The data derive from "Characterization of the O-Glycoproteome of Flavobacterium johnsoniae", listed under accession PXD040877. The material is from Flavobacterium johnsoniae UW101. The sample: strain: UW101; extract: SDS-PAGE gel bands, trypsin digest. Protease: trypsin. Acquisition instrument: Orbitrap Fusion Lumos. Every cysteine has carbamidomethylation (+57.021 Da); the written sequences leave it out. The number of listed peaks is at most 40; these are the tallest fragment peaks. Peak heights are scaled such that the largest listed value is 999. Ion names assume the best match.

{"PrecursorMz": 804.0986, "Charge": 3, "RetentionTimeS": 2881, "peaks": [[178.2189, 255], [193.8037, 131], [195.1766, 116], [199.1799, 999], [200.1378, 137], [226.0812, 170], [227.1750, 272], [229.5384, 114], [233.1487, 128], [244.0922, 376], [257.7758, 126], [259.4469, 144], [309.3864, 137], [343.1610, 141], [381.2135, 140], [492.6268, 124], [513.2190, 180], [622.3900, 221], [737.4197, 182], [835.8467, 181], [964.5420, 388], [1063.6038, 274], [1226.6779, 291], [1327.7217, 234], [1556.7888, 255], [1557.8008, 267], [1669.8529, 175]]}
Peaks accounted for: 381.21 y(3) +SFK | 622.39 y(5) +KL | 737.42 y(6) +D | 964.54 y(8) +NL | 1063.60 y(9) +V | 1226.68 y(10) +Y | 1327.72 y(11) +T | 1556.79 y(13) +ND | 1669.85 y(14) +L | 227.18 b(2) +II | 199.18 a(2) | 226.08 int NE-H2O | 244.09 int NE | 343.16 int LND | 1557.80 y(13) 13C
Hits:
1. IINETGILNDTYVNLDKLSFK (prob. 99%)
Modifications: none
Calculated mass: 2409.2791 Da
Precursor error: -2.1 ppm
Bonds covered: 10 of 20
Protein: AsmA family protein (Fjoh_1716, A5FJ68)
Residues: 344-364
Taxon: Flavobacterium johnsoniae
Order taken from the database: N3-I7, N9-D10, N14-L15, K17-L18, S19-K21